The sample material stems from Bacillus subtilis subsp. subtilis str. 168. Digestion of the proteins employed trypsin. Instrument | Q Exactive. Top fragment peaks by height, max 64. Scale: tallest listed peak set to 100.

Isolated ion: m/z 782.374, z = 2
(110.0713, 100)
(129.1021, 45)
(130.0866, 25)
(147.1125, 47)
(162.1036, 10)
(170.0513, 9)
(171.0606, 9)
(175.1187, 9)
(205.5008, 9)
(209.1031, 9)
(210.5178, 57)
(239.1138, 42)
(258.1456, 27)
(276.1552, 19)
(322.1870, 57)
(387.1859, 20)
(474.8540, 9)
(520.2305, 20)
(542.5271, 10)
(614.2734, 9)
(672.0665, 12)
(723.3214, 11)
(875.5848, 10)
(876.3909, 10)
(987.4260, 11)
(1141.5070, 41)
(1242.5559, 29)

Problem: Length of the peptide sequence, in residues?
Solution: The peptide is 13 residues long.

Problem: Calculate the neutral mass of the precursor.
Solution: Applying (m/z − 1.00728) × 2 yields 1562.733 Da.

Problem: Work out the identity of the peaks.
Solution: 147.1125 y1+ | 276.1552 y2+ | 876.3909 y7+ | 1141.5070 y9+ | 1242.5559 y10+ | 322.1870 b3+ | 129.1021 y1-H2O+ | 130.0866 y1-NH3+ | 258.1456 y2-H2O+ | 387.1859 y3-H2O+ | 987.4260 y8-NH3+ | 209.1031 internal AH | 239.1138 internal HT | 110.0713 imm(H)

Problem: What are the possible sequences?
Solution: IAHTHQDLQDEEK 99%

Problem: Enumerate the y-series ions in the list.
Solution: y1, y2, y7, y9 and y10.

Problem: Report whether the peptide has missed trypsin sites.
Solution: Zero.

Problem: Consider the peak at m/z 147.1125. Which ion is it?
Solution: That peak, m/z 147.1125, is y1+: the last residue (K), charge 1+.

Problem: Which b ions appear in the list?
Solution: b3.